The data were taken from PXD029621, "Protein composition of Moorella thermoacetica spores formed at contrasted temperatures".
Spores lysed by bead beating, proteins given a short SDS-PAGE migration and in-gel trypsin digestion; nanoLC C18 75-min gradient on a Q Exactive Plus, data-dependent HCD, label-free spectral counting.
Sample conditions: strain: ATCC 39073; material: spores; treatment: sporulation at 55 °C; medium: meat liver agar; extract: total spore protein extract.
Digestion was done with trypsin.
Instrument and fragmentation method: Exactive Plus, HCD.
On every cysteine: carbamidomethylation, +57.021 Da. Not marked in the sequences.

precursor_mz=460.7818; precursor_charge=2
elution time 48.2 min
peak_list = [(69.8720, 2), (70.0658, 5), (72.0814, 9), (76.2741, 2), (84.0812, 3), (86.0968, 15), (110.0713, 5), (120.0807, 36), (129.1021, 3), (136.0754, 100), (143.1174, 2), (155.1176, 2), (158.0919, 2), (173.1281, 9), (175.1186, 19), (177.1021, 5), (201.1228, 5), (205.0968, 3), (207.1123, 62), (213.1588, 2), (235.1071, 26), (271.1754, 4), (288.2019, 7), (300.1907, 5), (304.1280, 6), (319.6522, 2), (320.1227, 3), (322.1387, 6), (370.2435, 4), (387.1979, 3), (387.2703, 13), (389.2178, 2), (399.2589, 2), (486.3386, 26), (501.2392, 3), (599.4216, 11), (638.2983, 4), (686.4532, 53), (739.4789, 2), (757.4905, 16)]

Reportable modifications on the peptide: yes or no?
No, none.

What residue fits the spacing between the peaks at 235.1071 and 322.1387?
The step is 87.0316; serine (S) has residue mass 87.0320 and matches it.

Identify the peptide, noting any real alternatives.
YASLVVLR - 99%

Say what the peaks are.
136.0754 imm. Y; 207.1123 a_2+; 686.4532 y_6+; 235.1071 b_2+; 486.3386 y_4+; 175.1186 y_1+; 757.4905 y_7+; 86.0968 imm. L/I; 387.2703 y_3+; 599.4216 y_5+; 72.0814 imm. V; 173.1281 internal-SL-CO; 288.2019 y_2+; 304.1280 b_3-H2O+; 322.1387 b_3+; 201.1228 internal-SL; 300.1907 internal-SLV; 271.1754 y_2-NH3+; 370.2435 y_3-NH3+; 739.4789 y_7-H2O+; 213.1588 internal-LV; 399.2589 internal-SLVV; 158.0919 y_1-NH3+

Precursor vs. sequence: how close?
Theory gives m/z 460.7818; the error is then -0.1 ppm.

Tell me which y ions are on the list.
y1, y2, y3, y4, y5, y6 and y7.

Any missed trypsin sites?
No site was missed.

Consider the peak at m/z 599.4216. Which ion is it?
m/z 599.4216 corresponds to y_5+, i.e. the last 5 residues (LVVLR), charge 1+.